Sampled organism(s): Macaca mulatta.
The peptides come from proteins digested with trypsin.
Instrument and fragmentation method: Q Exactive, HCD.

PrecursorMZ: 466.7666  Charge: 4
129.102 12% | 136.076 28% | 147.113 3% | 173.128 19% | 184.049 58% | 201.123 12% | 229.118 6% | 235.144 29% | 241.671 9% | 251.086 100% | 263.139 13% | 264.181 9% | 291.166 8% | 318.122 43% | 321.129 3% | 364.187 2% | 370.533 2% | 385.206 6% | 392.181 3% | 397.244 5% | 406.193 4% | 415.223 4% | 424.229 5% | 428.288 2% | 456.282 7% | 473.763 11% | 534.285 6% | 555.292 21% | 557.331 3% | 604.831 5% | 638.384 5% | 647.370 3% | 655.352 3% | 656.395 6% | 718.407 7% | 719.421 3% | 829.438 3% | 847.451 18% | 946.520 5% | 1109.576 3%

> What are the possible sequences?
VKDLVTVYVEALKDSGK (secure, 99%)

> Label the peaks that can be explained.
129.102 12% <y1-H2O> | 136.076 28% <immonium Y> | 147.113 3% <y1> | 173.128 19% <n/a> | 184.049 58% <n/a> | 201.123 12% <n/a> | 229.118 6% <n/a> | 235.144 29% <n/a> | 241.671 9% <n/a> | 251.086 100% <n/a> | 263.139 13% <n/a> | 264.181 9% <n/a> | 291.166 8% <y3> | 318.122 43% <n/a> | 321.129 3% <n/a> | 364.187 2% <internal TVY> | 370.533 2% <y10+++> | 385.206 6% <n/a> | 392.181 3% <internal YVE> | 397.244 5% <n/a> | 406.193 4% <y4> | 415.223 4% <y8-H2O++> | 424.229 5% <y8++> | 428.288 2% <a4> | 456.282 7% <b4> | 473.763 11% <y9++> | 534.285 6% <y5> | 555.292 21% <y10++> | 557.331 3% <n/a> | 604.831 5% <y11++> | 638.384 5% <b6-H2O> | 647.370 3% <y6> | 655.352 3% <y12++> | 656.395 6% <b6> | 718.407 7% <y7> | 719.421 3% <n/a> | 829.438 3% <y8-H2O> | 847.451 18% <y8> | 946.520 5% <y9> | 1109.576 3% <y10>

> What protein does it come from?
Apolipoprotein A-I (APOA1, F7FQM7), residues 35 to 51.